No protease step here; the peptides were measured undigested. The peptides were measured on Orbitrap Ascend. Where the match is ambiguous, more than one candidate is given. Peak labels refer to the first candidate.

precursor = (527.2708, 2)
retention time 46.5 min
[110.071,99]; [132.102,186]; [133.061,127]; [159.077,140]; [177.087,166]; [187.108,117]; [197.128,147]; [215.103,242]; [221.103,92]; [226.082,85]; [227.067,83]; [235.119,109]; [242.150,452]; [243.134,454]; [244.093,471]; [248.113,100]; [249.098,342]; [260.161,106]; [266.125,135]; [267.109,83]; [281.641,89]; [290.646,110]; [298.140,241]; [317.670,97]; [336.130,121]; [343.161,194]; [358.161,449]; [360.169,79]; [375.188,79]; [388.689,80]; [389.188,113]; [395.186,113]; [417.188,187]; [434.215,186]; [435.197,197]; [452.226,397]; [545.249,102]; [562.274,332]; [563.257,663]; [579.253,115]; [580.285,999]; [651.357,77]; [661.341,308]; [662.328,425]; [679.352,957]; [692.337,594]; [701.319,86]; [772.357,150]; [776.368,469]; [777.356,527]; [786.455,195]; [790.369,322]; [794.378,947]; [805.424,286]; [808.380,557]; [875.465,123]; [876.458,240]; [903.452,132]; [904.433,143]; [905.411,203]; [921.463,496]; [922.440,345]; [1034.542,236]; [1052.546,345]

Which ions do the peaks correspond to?
b5: 580.285
b6: 679.352
b7: 794.378
b5-NH3: 563.257
b7-NH3: 777.356
int. DQ: 244.093
b7-H2O: 776.368
y2-NH3: 243.134
y2-H2O: 242.150
y3-NH3: 358.161
b6-NH3: 662.328
b4: 452.226
b8: 922.440
b2-NH3: 249.098
b5-H2O: 562.274
b6-H2O: 661.341
int. VD: 215.103
b8-NH3: 905.411
b4-NH3: 435.197
int. QVD: 343.161
b4-H2O: 434.215
y1: 132.102
b8-H2O: 904.433
b2: 266.125
b3-NH3: 336.130
int. SV: 187.108
b5^2: 290.646
y2: 260.161
b2-H2O: 248.113
immonium H: 110.071
b5-H2O^2: 281.641
b7-H2O^2: 388.689
y3: 375.188
a6: 651.357

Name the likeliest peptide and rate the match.
QHSVQVDQL (very high)

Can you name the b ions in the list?
b2, b4, b5, b6, b7 and b8.

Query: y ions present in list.
y1, y2 and y3.

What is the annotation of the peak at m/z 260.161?
Peak at m/z 260.161, assigned y2: the last 2 residues (QL), charge 1+.